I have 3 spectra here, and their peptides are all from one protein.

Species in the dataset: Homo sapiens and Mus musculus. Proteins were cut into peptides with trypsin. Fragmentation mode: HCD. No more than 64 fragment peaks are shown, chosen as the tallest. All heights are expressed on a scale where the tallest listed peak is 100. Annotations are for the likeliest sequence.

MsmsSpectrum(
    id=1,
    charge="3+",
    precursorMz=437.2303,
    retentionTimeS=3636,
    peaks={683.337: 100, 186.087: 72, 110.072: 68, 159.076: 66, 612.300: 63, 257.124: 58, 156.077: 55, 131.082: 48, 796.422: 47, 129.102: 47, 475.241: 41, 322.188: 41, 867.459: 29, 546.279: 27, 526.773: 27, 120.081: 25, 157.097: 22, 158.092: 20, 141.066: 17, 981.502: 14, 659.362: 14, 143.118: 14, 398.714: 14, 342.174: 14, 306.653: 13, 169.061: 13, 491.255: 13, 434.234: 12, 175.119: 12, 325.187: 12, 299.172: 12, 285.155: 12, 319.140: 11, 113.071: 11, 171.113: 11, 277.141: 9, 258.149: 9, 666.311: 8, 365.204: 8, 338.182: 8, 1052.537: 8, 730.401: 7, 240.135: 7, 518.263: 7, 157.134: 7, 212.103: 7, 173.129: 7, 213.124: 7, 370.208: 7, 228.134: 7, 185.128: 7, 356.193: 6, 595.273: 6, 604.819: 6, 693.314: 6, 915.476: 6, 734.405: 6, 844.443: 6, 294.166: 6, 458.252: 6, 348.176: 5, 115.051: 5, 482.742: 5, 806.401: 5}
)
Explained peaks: y1 at 156.077, y2 at 319.140, y3 at 475.241, y4 at 612.300, y4 2+ at 306.653, y5 at 683.337, y5 2+ at 342.174, y6 at 796.422, y6 2+ at 398.714, y7 at 867.459, y7 2+ at 434.234, y8 at 981.502, y8 2+ at 491.255, y9 at 1052.537, y9 2+ at 526.773, y11 2+ at 604.819, b2 at 159.076, y4-NH3 at 595.273, y5-NH3 at 666.311, y8-NH3 2+ at 482.742, y9-NH3 2+ at 518.263, b2-H2O at 141.066, b3-H2O at 240.135, a2 at 131.082, int GV-CO at 129.102, int VA-CO at 143.118, int GV at 157.097, int AL-CO at 157.134, int AN-CO at 158.092, int VA at 171.113, int AL at 185.128, int AN at 186.087, int GVA at 228.134, int ANA at 257.124, int VAN at 285.155, int HR at 294.166, int NAL at 299.172, int LAH at 322.188, int VANA at 356.193, int AHR at 365.204, int ANAL at 370.208, Imm-H at 110.072
Best candidate: TGVANALAHRYH [0.99]

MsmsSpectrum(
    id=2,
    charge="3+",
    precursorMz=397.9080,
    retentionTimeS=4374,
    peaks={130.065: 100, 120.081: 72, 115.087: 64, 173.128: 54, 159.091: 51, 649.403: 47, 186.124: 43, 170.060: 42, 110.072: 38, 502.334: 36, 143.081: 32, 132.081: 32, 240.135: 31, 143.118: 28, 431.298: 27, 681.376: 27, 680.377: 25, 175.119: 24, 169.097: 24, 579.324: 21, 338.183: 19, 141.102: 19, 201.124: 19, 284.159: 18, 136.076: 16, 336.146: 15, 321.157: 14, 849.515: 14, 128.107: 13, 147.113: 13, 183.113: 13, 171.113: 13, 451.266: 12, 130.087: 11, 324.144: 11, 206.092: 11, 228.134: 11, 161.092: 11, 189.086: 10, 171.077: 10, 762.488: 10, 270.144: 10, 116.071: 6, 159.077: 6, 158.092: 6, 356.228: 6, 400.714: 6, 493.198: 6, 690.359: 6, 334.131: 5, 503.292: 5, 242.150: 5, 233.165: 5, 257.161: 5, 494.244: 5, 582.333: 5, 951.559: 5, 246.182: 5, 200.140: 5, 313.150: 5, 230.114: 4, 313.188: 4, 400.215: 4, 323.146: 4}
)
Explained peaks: y1 at 147.113, y2 at 246.182, y3 at 431.298, y4 at 502.334, y5 at 649.403, y6 at 762.488, y7 at 849.515, b2 at 143.081, b3 at 242.150, y1-NH3 at 130.087, a2 at 115.087, int AK[Carbamidomethyl]V at 356.228, Imm-F at 120.081
Best candidate: AAVTSLFAK[Carbamidomethyl]VK [0.90]

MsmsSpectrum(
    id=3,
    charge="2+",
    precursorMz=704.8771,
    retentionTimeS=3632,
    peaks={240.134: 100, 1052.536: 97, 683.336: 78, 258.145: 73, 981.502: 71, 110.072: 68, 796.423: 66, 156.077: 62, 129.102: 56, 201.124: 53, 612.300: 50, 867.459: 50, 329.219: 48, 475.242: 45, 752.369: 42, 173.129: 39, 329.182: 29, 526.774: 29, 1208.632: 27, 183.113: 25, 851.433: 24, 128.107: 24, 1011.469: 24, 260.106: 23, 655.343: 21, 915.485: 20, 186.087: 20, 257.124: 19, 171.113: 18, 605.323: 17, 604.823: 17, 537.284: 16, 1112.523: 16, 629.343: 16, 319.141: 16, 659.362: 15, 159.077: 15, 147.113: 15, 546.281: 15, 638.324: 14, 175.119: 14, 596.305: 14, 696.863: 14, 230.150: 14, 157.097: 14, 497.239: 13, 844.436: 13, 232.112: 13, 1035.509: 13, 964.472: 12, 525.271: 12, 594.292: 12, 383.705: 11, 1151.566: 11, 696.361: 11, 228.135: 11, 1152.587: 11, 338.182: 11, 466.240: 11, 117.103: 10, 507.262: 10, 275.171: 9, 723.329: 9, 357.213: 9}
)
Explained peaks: y1 at 156.077, y2 at 319.141, y3 at 475.242, y4 at 612.300, y5 at 683.336, y6 at 796.423, y7 at 867.459, y8 at 981.502, y9 at 1052.536, y9 2+ at 526.774, y11 at 1208.632, y11 2+ at 604.823, y12 2+ at 655.343, b2 at 201.124, b3 at 258.145, b4 at 357.213, y4-H2O at 594.292, y8-NH3 at 964.472, y9-NH3 at 1035.509, b2-H2O at 183.113, b3-H2O at 240.134, b6-NH3 at 525.271, b7-NH3 at 596.305, a2 at 173.129, a3 at 230.150, a4 at 329.219, p-NH3 2+ at 696.361, int GV-CO at 129.102, int GV at 157.097, int TG at 159.077, int VA at 171.113, int AN at 186.087, int GVA at 228.135, int ANA at 257.124, int TGVA at 329.182, Imm-H at 110.072, y11 2+ 13C at 605.323, p-NH3 2+ 13C at 696.863
Best candidate: VTGVANALAHRYH [0.99]

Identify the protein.
Hemoglobin fetal subunit beta (P02081, Bos taurus).

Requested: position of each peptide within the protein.
AAVTSLFAKVK (8-18), VTGVANALAHRYH (133-145), TGVANALAHRYH (134-145).

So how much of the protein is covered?
Coverage = 24/145 residues = 17%.